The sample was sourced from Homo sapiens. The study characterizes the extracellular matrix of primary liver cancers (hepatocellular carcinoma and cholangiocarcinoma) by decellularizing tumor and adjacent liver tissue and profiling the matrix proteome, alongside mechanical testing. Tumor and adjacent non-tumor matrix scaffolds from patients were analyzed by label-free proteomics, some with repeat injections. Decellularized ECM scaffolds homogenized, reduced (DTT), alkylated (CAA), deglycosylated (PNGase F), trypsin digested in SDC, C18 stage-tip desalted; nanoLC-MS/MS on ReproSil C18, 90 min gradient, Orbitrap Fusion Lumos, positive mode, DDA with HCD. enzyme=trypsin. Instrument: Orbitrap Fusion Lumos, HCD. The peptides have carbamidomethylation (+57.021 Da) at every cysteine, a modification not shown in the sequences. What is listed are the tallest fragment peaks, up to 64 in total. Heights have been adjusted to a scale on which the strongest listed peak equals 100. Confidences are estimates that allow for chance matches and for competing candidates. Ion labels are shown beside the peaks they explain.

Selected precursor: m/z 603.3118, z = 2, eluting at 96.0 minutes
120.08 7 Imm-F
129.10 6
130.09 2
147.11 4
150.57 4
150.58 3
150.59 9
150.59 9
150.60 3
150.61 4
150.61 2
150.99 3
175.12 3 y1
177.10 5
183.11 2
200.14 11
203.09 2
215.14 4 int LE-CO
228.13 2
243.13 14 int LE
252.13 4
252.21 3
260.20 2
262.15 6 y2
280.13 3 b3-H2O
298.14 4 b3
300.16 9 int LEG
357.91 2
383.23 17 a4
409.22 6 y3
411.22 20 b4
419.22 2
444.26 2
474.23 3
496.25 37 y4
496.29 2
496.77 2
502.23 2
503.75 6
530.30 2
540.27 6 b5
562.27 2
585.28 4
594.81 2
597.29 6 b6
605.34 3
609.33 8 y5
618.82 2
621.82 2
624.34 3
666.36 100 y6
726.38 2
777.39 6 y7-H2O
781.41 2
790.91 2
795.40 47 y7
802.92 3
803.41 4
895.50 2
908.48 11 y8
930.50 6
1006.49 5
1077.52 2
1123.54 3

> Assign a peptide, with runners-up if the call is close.
(-17.03)-QSVLEGLSFSR (prob. 99%)

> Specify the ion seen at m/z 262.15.
m/z 262.15 represents y2, namely the last 2 residues (SR), charge 1+.